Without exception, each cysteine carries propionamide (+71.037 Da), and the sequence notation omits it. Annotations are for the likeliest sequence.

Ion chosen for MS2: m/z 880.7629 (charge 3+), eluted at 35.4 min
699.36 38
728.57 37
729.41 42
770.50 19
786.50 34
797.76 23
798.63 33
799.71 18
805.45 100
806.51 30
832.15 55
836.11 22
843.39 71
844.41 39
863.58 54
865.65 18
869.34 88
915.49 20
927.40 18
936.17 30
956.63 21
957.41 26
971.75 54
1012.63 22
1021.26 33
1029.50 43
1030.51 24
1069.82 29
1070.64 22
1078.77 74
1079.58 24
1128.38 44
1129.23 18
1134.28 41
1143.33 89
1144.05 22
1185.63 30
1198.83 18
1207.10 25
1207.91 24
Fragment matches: 729.41 (y7) | 915.49 (y9 +AD) | 1029.50 (y10 +N) | 1185.63 (y12 +GV) | 786.50 (y15(2+) +KEE) | 836.11 (y16(2+) +V) | 936.17 (y18(2+) +IS) | 971.75 (y19(2+) +A) | 1021.26 (y20(2+) +V) | 1078.77 (y21(2+) +D) | 1143.33 (y22(2+) +E) | 1207.10 (y23(2+) +K) | 805.45 (y23(3+)) | 843.39 (y24(3+) +N) | 699.36 (b6) | 770.50 (b7 +A) | 728.57 (b13(2+)) | 863.58 (b16(2+) +GVN) | 956.63 (b18(2+) +AD) | 832.15 (b24(3+)) | 1069.82 (b10 or y21-18(2+)) | 1128.38 (b22(2+) or y11) | 1030.51 (y10 isotope)
Peptide call: INKEDVAISVKEEGVNADNSAAHTE (prob. 0.99)
PTMs: none
Monoisotopic mass: 2639.2675 Da
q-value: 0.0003

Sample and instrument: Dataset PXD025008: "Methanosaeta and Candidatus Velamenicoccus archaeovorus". Proteins were digested with trypsin. MS instrument: LTQ Orbitrap Velos | fragmentation: CID. The fragment scans are low resolution (about ±0.5 m/z).